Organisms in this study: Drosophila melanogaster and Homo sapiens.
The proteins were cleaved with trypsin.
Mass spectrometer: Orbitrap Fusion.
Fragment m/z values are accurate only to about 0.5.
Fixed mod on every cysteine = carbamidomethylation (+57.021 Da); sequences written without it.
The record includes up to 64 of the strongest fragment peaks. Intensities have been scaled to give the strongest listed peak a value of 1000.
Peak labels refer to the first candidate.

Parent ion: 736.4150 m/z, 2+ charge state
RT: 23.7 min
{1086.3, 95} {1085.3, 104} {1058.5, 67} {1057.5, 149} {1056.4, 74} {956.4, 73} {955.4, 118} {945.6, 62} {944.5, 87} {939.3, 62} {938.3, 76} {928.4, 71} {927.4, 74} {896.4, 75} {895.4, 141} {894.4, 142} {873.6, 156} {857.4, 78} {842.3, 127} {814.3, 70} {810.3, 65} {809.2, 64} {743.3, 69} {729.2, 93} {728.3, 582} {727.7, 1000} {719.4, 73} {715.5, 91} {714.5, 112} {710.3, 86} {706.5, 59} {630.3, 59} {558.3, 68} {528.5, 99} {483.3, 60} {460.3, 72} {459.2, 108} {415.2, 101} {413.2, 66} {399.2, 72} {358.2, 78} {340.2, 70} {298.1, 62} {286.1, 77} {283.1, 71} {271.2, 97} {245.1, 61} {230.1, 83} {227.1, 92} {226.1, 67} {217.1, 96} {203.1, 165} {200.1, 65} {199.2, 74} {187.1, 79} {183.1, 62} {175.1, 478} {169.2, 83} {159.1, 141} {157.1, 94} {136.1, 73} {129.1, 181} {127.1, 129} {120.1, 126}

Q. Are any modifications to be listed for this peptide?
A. Nope.

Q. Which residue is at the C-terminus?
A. Arginine, written R.

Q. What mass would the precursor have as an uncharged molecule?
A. M = (m/z − 1.00728) × 2 = 1470.815 Da.

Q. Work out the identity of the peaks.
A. 175.1 [y1]; 630.3 [y5]; 743.3 [y6]; 857.4 [y7]; 944.5 [y8]; 1057.5 [y9]; 286.1 [b2]; 415.2 [b3]; 842.3 [b7]; 955.4 [b8]; 1056.4 [b9]; 157.1 [y1-H2O]; 271.2 [y2-NH3]; 399.2 [y3-NH3]; 938.3 [b8-NH3]; 129.1 [a1]; 814.3 [a7]; 727.7 [prec-H2O²⁺]; 728.3 [prec-NH3²⁺]; 945.6 [y8 isotope]; 956.4 [b8 isotope]; 1058.5 [y9 isotope]

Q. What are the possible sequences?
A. REELSNILTQLR
How sure: confident

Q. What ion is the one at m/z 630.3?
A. m/z 630.3 represents y5, namely the last 5 residues (LTQLR), charge 1+.

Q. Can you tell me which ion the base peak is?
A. m/z 727.7, ion prec-H2O²⁺, the whole peptide after loss of water.

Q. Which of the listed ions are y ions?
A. y1, y5, y6, y7, y8 and y9.

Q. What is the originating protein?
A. Large ribosomal subunit protein eL36 (RpL36, P49630, Drosophila melanogaster), residues 97 to 108.